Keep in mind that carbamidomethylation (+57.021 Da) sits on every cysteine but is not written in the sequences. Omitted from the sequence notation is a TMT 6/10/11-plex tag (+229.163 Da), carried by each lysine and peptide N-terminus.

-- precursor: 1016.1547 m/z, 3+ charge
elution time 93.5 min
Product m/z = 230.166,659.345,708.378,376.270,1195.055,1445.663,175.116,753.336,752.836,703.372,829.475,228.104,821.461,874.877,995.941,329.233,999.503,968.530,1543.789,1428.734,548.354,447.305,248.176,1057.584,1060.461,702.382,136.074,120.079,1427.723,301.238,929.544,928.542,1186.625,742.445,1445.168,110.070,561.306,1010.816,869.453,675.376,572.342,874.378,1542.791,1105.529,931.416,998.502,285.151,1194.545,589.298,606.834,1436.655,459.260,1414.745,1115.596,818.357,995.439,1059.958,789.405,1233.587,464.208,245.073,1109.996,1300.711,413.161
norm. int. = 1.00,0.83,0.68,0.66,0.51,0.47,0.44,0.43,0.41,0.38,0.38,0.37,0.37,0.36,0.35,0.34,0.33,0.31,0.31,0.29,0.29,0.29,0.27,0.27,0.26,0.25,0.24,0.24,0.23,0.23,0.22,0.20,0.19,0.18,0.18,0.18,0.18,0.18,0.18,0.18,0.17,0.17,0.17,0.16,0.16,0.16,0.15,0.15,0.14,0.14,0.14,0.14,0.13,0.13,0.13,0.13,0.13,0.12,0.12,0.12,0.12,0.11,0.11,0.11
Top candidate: VTNDARENEMDENLEQ(+0.98)VSGIIGNLR
Posterior probability: 0.99
Close rivals: none
Formula: C122[13C]4H209N36[15N]O48S | Mass error: -14.9 ppm | Protein match: Synaptosomal-associated protein 25 (Snap25, P60879) | Location: 137-161 | Species: Mus musculus | Neutral mass: 3045.442 Da | Residues whose order the peaks leave open: T2-D4, A5-D11, E12-N13, G19-I20, G22-L24
Matched peaks: [(175.116, "y1 +R"), (459.260, "y4 +GNL"), (572.342, "y5 +I"), (742.445, "y7 +GI"), (829.475, "y8 +S"), (928.542, "y9 +V"), (1057.584, "y10 +Q(+0.98)"), (1186.625, "y11 +E"), (1542.791, "y14 +ENL"), (329.233, "b1 +V"), (659.345, "b4 +TND"), (752.836, "b11(2+)"), (874.378, "b13(2+) +EN"), (995.439, "b15(2+) +LE"), (1059.958, "b16(2+) +Q(+0.98)"), (869.453, "b6-NH3"), (998.502, "b7-NH3"), (301.238, "a1"), (285.151, "IGN internal"), (230.166, "tag ion"), (753.336, "b11(2+)+i"), (874.877, "b13(2+)+i"), (929.544, "y9+i"), (1060.461, "b16(2+)+i"), (1543.789, "y14+i")]

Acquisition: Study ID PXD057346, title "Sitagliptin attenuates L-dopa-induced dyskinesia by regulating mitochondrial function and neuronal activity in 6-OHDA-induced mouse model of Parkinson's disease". Species sampled: Mus musculus. The study tests whether sitagliptin, an antidiabetic drug, reduces L-dopa-induced dyskinesia in a mouse model of Parkinson's disease made by unilateral 6-OHDA lesion. Lesioned mice received L-dopa with vehicle or with sitagliptin for 11 days, and striatal proteomes were compared by TMT 11-plex labelling with high-pH fractionation. Conditions of this sample: run type: fraction series; material: striatum; mixed conditions: vehicle + L-dopa and sitagliptin + L-dopa; fraction: fraction 07. Proteins were digested with trypsin. MS instrument: Orbitrap Exploris 240 | fragmentation: HCD.